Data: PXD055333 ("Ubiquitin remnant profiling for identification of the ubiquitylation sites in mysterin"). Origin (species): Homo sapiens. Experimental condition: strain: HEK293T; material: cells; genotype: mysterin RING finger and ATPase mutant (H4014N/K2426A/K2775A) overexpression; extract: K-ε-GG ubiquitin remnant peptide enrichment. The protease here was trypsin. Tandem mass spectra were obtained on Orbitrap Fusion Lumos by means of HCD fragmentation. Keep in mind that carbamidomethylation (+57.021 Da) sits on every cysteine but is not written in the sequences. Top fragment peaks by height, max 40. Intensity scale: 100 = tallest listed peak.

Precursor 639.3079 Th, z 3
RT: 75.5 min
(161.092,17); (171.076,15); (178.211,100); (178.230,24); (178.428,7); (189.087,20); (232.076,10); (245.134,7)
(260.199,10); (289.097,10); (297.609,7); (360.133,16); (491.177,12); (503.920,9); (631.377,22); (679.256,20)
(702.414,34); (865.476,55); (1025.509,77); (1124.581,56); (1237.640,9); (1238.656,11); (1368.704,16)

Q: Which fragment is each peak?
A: 260.199 [y2 +LK] | 631.377 [y4 +K[GG]E] | 702.414 [y5 +A] | 865.476 [y6 +Y] | 1025.509 [y7 +C] | 1124.581 [y8 +V] | 1368.704 [y10 +ML] | 189.087 [b2 +ST] | 679.256 [b6] | 171.076 [b2-H2O] | 161.092 [a2] | 232.076 [internal-AC] | 245.134 [internal-ML] | 289.097 [internal-CQ] | 360.133 [internal-ACQ] | 491.177 [internal-ACQM]

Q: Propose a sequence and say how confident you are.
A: STACQMLVCYAK[GG]ELK 0.99

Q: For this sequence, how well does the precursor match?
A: The error is +0.9 ppm relative to the theoretical m/z of 639.3073.